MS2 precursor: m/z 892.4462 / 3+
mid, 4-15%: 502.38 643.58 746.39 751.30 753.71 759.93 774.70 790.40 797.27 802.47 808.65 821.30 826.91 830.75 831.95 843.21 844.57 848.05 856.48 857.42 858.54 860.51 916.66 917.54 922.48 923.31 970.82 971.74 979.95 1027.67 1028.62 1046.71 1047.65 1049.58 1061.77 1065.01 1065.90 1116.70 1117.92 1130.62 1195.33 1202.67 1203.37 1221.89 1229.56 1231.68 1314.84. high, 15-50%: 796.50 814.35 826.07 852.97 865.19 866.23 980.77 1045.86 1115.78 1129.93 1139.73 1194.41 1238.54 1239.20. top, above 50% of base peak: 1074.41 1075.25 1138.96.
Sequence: SLAQEGMDDLDSKAVAQGIEDAVGKK
Probability correct: 0.99
Modified residues: none
Monoisotopic mass: 2674.3120 Da
Mass error: +1.8 ppm
Explained intensity: 46%
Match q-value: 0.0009
Stretches of unproven order: S1-L2, S12-K13, A14-V15, A16-Q17, G18-I19, E20-D21, A22-K26
Assigned peaks:
502.38  y(5)
746.39  y(7) +ED
916.66  y(9) +GI
1115.78  y(11) +AQ
643.58  y(13)^2 +AV
751.30  y(15)^2 +SK
808.65  y(16)^2 +D
865.19  y(17)^2 +L
922.48  y(18)^2 +D
979.95  y(19)^2 +D
1045.86  y(20)^2 +M
1074.41  y(21)^2 +G
1138.96  y(22)^2 +E
1202.67  y(23)^2 +Q
1238.54  y(24)^2 +A
826.07  y(24)^3
814.35  b(8)-H2O
917.54  y(9) isotope
1116.70  y(11) isotope

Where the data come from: Proteolysis was carried out with trypsin. Fragments were measured at unit resolution, so match them within 0.5 m/z.